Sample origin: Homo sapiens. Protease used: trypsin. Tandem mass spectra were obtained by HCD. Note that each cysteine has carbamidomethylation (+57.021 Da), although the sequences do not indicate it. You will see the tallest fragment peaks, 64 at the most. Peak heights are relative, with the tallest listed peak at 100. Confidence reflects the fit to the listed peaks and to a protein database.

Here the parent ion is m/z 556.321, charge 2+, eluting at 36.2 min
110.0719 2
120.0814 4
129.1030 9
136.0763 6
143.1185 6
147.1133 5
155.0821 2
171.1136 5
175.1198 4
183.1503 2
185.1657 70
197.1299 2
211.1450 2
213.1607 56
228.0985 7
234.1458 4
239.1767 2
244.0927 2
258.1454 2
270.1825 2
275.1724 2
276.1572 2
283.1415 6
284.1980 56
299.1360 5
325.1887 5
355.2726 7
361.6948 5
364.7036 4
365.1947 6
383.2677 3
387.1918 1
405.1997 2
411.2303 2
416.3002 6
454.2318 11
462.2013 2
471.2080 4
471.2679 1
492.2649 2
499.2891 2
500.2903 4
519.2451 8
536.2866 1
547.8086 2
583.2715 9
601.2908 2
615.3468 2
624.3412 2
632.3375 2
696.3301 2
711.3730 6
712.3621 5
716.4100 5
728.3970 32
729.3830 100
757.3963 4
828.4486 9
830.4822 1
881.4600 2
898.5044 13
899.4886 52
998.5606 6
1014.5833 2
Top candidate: IVAVPLNEQ[Deamidated]K (confidence 98%)
PTMs: deamidation on Q9
Calculated mass: 1110.6285 Da
Matched intensity: 76%
Cleavages seen: 9 of 9
From protein: Protein FAM13A (FAM13A, O94988)
Protein positions: 24-33
Observed mass: 1110.627 Da
Order not fixed by the main ion series: none
What each peak is: {"147.1133": "y1", "276.1572": "y2", "405.1997": "y3", "519.2451": "y4", "632.3375": "y5", "729.3830": "y6", "365.1947": "y6++", "828.4486": "y7", "899.4886": "y8", "998.5606": "y9", "213.1607": "b2", "284.1980": "b3", "383.2677": "b4", "129.1030": "y1-H2O", "258.1454": "y2-H2O", "387.1918": "y3-H2O", "711.3730": "y6-H2O", "712.3621": "y6-NH3", "185.1657": "a2", "355.2726": "a4", "547.8086": "prec-NH3++", "143.1185": "internal VA-CO", "171.1136": "internal VA", "183.1503": "internal PL-CO", "197.1299": "internal VP", "211.1450": "internal PL", "244.0927": "internal NE", "270.1825": "internal VAV", "325.1887": "internal PLN", "454.2318": "internal PLNE", "583.2715": "internal PLNEQ[Deamidated]"}